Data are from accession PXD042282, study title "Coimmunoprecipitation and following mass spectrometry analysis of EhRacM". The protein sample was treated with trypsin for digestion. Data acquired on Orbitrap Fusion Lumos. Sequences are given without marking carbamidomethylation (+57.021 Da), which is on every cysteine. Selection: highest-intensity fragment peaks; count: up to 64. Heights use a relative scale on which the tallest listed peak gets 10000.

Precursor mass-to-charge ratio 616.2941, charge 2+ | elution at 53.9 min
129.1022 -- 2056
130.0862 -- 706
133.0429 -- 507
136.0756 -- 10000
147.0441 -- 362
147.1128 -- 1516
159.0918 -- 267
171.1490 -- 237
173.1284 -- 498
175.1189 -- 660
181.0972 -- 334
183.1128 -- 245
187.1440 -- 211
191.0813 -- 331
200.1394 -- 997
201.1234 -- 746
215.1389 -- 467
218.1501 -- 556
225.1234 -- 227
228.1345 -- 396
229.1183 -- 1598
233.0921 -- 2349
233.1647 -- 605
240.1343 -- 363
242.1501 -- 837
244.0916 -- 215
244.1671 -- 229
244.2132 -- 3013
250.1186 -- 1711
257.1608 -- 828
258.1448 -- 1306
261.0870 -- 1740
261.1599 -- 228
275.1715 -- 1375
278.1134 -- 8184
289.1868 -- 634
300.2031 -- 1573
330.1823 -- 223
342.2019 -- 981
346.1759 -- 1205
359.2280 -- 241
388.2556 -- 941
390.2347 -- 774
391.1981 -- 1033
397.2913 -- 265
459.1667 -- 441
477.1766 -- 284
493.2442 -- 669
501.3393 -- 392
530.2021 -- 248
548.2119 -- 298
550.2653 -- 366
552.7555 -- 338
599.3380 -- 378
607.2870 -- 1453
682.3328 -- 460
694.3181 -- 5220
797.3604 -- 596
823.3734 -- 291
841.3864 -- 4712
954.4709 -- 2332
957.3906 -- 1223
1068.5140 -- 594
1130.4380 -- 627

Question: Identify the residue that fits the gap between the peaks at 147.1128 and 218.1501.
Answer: The difference is 71.0373, which corresponds to alanine (A), residue mass 71.0371.

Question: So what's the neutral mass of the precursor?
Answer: The expression (m/z − 1.00728) × 2 evaluates to 1230.574 Da.

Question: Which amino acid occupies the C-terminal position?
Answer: Residue: lysine (K).

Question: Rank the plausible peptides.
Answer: YNLFSGCTAAK (confidence 99%)

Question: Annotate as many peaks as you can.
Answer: 129.10 (y1-H2O), 130.09 (y1-NH3), 133.04 (imm C(cam)), 136.08 (imm Y), 147.11 (y1), 200.14 (y2-H2O), 201.12 (y2-NH3), 218.15 (y2), 228.13 (NL internal), 233.16 (LF-CO internal), 250.12 (a2), 261.09 (b2-NH3), 261.16 (LF internal), 278.11 (b2), 289.19 (y3), 390.23 (y4), 391.20 (b3), 550.27 (y5), 607.29 (y6), 694.32 (y7), 823.37 (y8-H2O), 841.39 (y8), 954.47 (y9), 1068.51 (y10)

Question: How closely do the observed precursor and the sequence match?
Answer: Computed m/z 616.2924, giving +2.7 ppm error.